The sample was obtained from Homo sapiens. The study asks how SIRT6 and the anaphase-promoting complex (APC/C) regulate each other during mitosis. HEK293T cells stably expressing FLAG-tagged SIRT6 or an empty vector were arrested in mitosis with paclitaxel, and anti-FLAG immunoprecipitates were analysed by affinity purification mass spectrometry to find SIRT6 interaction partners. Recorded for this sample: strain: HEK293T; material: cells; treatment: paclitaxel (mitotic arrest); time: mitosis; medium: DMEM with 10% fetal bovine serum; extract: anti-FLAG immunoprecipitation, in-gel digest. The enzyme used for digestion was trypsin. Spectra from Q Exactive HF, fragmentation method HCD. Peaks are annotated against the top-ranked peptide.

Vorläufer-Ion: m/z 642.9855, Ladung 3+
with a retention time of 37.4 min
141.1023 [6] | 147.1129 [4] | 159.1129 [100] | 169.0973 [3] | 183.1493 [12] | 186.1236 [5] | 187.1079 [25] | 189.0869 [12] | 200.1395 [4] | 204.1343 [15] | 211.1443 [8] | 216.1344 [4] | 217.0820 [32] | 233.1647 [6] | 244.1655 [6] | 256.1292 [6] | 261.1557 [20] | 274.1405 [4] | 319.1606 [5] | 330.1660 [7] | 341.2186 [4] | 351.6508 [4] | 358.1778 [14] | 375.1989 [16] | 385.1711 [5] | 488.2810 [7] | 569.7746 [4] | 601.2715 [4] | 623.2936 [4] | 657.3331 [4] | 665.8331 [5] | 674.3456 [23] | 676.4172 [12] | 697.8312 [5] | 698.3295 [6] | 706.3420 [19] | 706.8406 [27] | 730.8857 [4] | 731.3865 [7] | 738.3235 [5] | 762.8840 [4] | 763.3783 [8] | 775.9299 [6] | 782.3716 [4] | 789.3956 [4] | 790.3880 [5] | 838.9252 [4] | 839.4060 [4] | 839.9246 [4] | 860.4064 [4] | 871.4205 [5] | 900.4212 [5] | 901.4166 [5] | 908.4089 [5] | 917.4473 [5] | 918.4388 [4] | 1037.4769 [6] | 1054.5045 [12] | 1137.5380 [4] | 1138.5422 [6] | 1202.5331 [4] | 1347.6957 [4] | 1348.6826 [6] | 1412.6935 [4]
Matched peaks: 159.1129 [a(2)] | 169.0973 [b(2)-18] | 183.1493 [int LP-28] | 186.1236 [y(1)-18] | 187.1079 [b(2)] | 189.0869 [int SE-28] | 204.1343 [y(1)] | 211.1443 [int LP] | 217.0820 [int SE] | 256.1292 [b(3)-18] | 261.1557 [y(2)] | 274.1405 [b(3)] | 330.1660 [int SEL] | 358.1778 [int PIM[+15.9949]] | 375.1989 [y(3)] | 385.1711 [b(4)-18] | 488.2810 [y(4)] | 569.7746 [b(10)^2] | 601.2715 [y(9)^2] | 623.2936 [int PIM[+15.9949]HQ] | 657.3331 [y(5)-17] | 674.3456 [y(11)-64^2] | 697.8312 [y(11)-17^2] | 698.3295 [y(11)-17^2+i] | 706.3420 [y(11)^2] | 706.8406 [y(11)^2+i] | 730.8857 [y(12)-64^2] | 731.3865 [y(12)-64^2+i] | 738.3235 [int PIM[+15.9949]HQD] | 762.8840 [y(12)^2] | 789.3956 [y(6)] | 900.4212 [y(7)-17] | 901.4166 [y(7)-17+i] | 917.4473 [y(7)] | 1037.4769 [y(8)-17] | 1054.5045 [y(8)] | 1137.5380 [y(9)-64] | 1138.5422 [y(9)-64+i]
Best hit: SVSELPIM[+15.9949]HQDWLNGK[+57.0215] (leaning, 75%)